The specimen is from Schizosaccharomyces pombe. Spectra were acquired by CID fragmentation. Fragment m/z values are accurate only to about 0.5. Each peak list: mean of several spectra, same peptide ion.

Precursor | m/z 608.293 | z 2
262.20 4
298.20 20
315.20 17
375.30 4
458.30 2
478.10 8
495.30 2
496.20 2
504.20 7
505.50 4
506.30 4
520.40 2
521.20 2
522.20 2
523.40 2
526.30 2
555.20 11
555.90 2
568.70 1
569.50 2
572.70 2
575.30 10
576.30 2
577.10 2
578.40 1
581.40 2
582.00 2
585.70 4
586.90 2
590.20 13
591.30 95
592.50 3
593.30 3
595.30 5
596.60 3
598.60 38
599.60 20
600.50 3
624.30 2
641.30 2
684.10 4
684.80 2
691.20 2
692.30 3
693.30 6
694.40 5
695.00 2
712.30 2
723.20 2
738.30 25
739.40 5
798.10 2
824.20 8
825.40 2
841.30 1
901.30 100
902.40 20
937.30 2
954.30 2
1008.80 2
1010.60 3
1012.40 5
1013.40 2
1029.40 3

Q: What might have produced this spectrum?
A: WQYYAEISR
Estimated probability: 99%

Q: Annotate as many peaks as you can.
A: 262.20: y2; 375.30: y3; 504.20: y4; 575.30: y5; 738.30: y6; 901.30: y7; 1029.40: y8; 315.20: b2; 478.10: b3; 641.30: b4; 712.30: b5; 1012.40: y8-NH3; 298.20: b2-NH3; 824.20: b6-NH3; 937.30: b7-NH3; 576.30: y5+i; 739.40: y6+i; 902.40: y7+i